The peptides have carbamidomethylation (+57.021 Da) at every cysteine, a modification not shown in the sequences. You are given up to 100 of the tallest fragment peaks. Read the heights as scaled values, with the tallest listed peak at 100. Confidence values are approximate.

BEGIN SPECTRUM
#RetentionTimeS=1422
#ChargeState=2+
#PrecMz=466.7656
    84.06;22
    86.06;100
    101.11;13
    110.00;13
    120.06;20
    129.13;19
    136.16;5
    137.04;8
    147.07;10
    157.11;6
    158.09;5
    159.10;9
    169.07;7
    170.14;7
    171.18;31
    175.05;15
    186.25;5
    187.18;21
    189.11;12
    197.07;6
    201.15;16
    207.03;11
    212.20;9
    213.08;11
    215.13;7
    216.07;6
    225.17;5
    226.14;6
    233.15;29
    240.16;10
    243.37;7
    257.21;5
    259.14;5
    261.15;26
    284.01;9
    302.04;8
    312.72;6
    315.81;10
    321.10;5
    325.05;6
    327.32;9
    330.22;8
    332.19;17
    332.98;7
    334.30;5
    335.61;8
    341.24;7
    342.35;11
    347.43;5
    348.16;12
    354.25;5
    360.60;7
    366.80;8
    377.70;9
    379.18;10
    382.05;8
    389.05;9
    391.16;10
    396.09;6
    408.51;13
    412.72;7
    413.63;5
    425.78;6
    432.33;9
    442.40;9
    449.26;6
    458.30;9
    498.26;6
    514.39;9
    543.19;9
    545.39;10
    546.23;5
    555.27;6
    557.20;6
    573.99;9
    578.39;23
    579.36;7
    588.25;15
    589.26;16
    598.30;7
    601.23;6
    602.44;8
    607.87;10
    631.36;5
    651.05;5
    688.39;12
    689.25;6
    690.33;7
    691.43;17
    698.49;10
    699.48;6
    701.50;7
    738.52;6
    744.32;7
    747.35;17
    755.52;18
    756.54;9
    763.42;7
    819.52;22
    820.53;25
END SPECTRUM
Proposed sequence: LGAIM[+15.9949]VGQK, probability 0.99
Mods: oxidation on M5
Elemental formula: C40H73N11O12S
Calculated mass: 931.5161 Da
Precursor mass error: +0.6 ppm
Share of listed intensity explained: 14%
Bonds covered: 6 of 8
Protein match: C3H1-type domain-containing protein (TGME49_308870, A0A125YG75)
Organism: Toxoplasma gondii
Neutral mass: 931.517 Da
Peak identities: 147.07 is y1 | 332.19 is y3 | 578.39 is y5 | 691.43 is y6 | 819.52 is y8 | 171.18 is b2 | 129.13 is y1-H2O | 257.21 is y2-H2O | 579.36 is y5 iso1

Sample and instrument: Sampled organism(s): Toxoplasma gondii. Digestion: trypsin. The measurements were made on Orbitrap Eclipse. Expect fragment mass errors of up to 0.5 m/z.